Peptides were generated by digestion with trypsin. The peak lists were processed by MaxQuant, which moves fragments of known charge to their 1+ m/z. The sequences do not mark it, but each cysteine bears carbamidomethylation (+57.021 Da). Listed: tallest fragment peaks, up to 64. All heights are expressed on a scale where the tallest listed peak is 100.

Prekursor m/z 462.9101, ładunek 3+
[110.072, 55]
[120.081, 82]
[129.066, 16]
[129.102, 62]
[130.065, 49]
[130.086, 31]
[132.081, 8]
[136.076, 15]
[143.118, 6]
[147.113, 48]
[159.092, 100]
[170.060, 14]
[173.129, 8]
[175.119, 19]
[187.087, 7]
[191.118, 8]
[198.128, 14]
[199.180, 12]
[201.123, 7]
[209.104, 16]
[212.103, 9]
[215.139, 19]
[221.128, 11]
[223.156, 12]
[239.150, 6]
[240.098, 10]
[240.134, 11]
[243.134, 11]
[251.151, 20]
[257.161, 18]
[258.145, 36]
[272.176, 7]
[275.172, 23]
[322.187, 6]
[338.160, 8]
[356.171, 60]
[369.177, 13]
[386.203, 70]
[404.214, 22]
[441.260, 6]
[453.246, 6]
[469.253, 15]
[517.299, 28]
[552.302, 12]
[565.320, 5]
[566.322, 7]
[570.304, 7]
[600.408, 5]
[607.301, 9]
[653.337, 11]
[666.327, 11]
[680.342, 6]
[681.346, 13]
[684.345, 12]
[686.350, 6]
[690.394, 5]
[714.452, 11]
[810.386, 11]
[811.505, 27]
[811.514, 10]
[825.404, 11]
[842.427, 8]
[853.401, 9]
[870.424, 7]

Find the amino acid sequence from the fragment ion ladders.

Precursor m/z 462.9101 at 3+ works out to 1385.708 Da neutral mass.

Stepping through the y ions from the C-terminus, beginning from water plus a proton (19.018):
y1 147.113: +128.095 = K
y2 275.172: +128.059 = Q
y3 404.214: +129.042 = E
y4 517.299: +113.085 = L/I
Remainder from the last y ion to MH+: 869.42 = a gap that this step does not resolve

The b ladder begins at 1.007 (a proton) and is read from the N-terminus:
b 356.171: +355.164 = a gap that this step does not resolve
b 469.253: +113.082 = L/I
b 570.304: +101.051 = T
b 684.345: +114.041 = N
b 870.424: +186.079 = W

Reading, N- to C-terminus: [gap 355.164]LTNWLEQK (unresolved stretches are given as masses). Any L could be I.

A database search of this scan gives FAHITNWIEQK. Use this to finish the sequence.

Gap 355.164 -> FAH (355.164)
The peptide's calculated mass is 1385.709 Da.

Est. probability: 99%
Ion assignments:
mz,ion
110.072,immonium H
120.081,immonium F
129.102,y1-H2O
130.086,y1-NH3
147.113,y1
159.092,immonium W
191.118,a2
209.104,int. AH
215.139,int. IT
223.156,int. HI-CO
243.134,int. IE
251.151,int. HI
257.161,y2-H2O
258.145,y2-NH3
275.172,y2
322.187,int. AHI
338.160,b3-H2O
356.171,b3
386.203,y3-H2O
404.214,y3
441.260,a4
469.253,b4
517.299,y4
570.304,b5
684.345,b6
686.350,y5-NH3
842.427,a7
853.401,b7-NH3
870.424,b7